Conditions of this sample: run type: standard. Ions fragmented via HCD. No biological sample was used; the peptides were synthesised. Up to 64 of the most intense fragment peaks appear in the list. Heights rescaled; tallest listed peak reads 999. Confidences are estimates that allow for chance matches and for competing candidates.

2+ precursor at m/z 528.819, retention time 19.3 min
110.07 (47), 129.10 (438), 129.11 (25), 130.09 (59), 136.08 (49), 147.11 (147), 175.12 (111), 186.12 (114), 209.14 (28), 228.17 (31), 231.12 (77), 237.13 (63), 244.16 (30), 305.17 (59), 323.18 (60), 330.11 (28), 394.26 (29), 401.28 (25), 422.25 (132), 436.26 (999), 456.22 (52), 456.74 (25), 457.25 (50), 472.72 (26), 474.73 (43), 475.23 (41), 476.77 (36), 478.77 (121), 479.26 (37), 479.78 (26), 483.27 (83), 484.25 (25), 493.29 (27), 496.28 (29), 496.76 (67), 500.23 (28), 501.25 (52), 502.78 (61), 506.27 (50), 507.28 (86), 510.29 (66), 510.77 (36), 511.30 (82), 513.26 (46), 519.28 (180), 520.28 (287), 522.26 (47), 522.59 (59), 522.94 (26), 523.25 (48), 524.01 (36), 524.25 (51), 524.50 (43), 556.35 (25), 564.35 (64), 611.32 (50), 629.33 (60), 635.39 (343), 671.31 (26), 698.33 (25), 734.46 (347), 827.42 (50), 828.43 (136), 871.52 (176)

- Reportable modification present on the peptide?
  Modifications to report: none.

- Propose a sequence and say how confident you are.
  GKHVAYIIR, near certain, 99%

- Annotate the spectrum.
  {"imm. H": 110.07, "imm. R": 129.11, "imm. Y": 136.08, "y1": 175.12, "b2": 186.12, "internal HV-CO": 209.14, "internal HV": 237.13, "b3-H2O": 305.17, "b3": 323.18, "a4": 394.26, "y3": 401.28, "b4": 422.25, "y7^2": 436.26, "b5": 493.29, "y4": 564.35, "y5": 635.39, "y6": 734.46, "y7": 871.52}